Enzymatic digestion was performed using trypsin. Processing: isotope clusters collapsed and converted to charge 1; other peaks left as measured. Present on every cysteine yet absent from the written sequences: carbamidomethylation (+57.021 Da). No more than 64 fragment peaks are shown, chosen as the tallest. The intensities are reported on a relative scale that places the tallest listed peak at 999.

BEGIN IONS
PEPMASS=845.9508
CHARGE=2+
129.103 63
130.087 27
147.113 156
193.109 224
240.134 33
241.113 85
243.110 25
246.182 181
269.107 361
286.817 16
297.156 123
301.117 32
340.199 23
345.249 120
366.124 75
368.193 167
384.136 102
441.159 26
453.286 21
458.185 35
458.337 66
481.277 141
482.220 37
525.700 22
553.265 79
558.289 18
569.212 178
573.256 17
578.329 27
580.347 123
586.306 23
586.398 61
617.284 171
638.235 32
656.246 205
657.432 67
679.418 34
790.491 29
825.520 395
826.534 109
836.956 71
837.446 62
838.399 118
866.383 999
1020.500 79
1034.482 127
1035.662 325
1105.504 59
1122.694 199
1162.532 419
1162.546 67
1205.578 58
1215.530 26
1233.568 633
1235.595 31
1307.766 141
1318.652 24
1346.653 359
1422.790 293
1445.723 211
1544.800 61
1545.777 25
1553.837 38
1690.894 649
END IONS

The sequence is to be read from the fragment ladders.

Taking the precursor at m/z 845.9508 with its charge of 2+, we get a neutral mass of 1689.887 Da.

y series, read from the C-terminus, starting from water plus a proton (19.018):
y1 147.113: +128.095 = K
y2 246.182: +99.069 = V
y3 345.249: +99.067 = V
y4 458.337: +113.088 = L/I
y(n) 586.398: +128.061 = a gap consistent with Q, or A + G
y(n) 657.432: +71.034 = A
y(n) 825.520: +168.088 = a gap consistent with A + P
y(n) 1035.662: +210.142 = a gap consistent with L/I + P
y(n) 1122.694: +87.032 = S
y(n) 1307.766: +185.072 = a gap consistent with A + N, or G + Q
y(n) 1422.790: +115.024 = maybe D
y(n) 1553.837: +131.047 = M
What is left from the last y ion to MH+: 137.06 = H

b ladder, read from the N-terminal end, beginning with a proton (1.007):
b2 269.107: +268.100 = a gap consistent with H + M
b3 384.136: +115.029 = maybe D
b4 441.159: +57.023 = G
b5 569.212: +128.053 = Q
b6 656.246: +87.034 = S
b8 866.383: +210.137 = a gap consistent with L/I + P
b10 1034.482: +168.099 = a gap consistent with A + P
b11 1105.504: +71.022 = A
b12 1162.532: +57.028 = G
b13 1233.568: +71.036 = A
b14 1346.653: +113.085 = L/I
b15 1445.723: +99.070 = V
b16 1544.800: +99.077 = V
From the last b ion up to MH+ less water: 128.08 = K

From these steps alone: HM[115.029 Da]GQS[210.137 Da][168.099 Da]AGALVVK. Any L could be I.

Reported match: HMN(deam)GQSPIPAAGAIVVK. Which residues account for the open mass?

115.029 = N(deam) (calculated 115.027)
210.137 = PI (calculated 210.137)
168.099 = PA (calculated 168.090)
Peptide mass: 1689.887 Da (calculated).

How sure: near certain, 99%
Peaks accounted for:
mz,ion
129.103,y1-H2O
130.087,y1-NH3
147.113,y1
240.134,internal PAA
241.113,a2
246.182,y2
269.107,b2
297.156,internal PAAG
301.117,internal N(deam)GQ
345.249,y3
366.124,b3-H2O
368.193,internal PAAGA
384.136,b3
441.159,b4
458.337,y4
481.277,internal PAAGAI
482.220,b9^2
553.265,b11^2
569.212,b5
573.256,b12-NH3^2
586.398,y6
617.284,b13^2
638.235,b6-H2O
656.246,b6
657.432,y7
825.520,y9
836.956,p-H2O^2
837.446,p-NH3^2
866.383,b8
1034.482,b10
1035.662,y11
1105.504,b11
1122.694,y12
1162.532,b12
1205.578,a13
1233.568,b13
1307.766,y14
1318.652,a14
1346.653,b14
1422.790,y15
1445.723,b15
1544.800,b16
1553.837,y16
1690.894,p